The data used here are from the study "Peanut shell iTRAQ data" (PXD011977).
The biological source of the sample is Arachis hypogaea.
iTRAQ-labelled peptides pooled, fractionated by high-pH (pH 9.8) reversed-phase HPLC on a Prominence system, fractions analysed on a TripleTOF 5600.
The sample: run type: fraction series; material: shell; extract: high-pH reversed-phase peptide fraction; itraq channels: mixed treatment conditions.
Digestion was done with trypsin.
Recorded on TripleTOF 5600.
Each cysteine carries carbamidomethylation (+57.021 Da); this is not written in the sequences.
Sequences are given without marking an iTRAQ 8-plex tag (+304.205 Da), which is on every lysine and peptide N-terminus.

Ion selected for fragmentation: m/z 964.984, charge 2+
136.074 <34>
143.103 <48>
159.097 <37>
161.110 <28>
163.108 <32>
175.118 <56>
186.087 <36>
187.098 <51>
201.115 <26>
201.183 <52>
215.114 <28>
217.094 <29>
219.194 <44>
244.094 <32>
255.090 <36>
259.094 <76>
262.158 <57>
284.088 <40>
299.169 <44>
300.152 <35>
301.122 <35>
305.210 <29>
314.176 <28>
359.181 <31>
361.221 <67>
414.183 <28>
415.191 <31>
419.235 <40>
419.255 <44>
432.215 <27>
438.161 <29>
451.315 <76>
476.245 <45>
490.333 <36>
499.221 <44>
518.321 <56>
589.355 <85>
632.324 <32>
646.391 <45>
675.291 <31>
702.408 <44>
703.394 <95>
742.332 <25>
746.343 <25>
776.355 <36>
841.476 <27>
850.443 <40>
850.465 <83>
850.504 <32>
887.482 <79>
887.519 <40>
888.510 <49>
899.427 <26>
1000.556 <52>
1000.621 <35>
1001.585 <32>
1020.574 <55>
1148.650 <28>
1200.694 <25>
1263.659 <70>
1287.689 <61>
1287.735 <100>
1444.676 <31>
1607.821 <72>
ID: NVAGGFLGQDM[+15.9949]NVSSL (prob. 99%)
Mods: oxidation on M11
Elemental formula: C75[13C]7H133N22[15N]O28S
Monoisotopic mass: 1927.9616 Da
Matched intensity: 25%
Backbone bonds with an ion: 9 of 15
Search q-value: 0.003
Source protein: Auxin transport protein BIG (Ahy_Scaffold8g108391, A0A444WN27)
Position in protein: 825-840
Organism: Arachis hypogaea
Neutral mass: 1927.953 Da
Termini: one end was not made by the enzyme
Labelled peaks:
186.087  int(AGG)
299.169  int(LGQ)
305.210  whole tag
419.255  b1
490.333  a2
518.321  b2
589.355  b3
646.391  b4
703.394  b5
850.465  b6
1020.574  b8
1148.650  b9
1263.659  b10